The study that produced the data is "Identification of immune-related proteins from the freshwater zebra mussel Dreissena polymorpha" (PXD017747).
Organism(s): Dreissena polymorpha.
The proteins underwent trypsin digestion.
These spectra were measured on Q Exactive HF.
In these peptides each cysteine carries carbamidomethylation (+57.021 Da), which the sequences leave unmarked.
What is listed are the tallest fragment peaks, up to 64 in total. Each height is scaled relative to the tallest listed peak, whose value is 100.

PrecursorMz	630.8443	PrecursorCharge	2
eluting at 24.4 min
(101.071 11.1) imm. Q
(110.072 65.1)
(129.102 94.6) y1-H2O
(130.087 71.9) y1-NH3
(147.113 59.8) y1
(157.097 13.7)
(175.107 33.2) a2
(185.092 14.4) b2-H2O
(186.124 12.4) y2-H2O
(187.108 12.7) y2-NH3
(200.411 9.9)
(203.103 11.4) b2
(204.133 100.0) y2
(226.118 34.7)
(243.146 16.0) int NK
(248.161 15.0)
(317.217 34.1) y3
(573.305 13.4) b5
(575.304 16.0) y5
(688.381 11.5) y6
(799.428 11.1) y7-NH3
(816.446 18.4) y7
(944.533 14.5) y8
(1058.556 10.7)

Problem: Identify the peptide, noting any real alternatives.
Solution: TTNKQLEEIGK, very high, 99%

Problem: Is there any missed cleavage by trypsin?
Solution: Missed sites: 1, after K4.